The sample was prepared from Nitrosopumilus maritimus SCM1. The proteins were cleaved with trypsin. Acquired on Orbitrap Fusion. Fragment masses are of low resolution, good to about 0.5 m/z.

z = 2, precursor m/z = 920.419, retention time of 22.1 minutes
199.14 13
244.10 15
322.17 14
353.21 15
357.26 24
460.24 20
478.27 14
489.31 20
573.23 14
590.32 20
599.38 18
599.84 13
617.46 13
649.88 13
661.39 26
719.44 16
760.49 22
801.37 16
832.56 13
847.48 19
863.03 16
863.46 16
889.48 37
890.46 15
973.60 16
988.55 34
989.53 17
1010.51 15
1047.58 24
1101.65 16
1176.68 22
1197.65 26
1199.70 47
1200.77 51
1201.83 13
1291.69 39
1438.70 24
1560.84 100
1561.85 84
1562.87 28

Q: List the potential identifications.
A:
#1 ENGTFDETNLENSELK [99%]

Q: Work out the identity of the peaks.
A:
y11	1291.69
y12	1438.70
y9	1047.58
y10	1176.68
y5	590.32
y6	719.44
b2	244.10
y7	832.56

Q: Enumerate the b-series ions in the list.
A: b2.

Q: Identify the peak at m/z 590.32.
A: That's y5 at m/z 590.32, in other words the last 5 residues (NSELK), charge 1+.

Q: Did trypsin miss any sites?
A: The peptide contains none.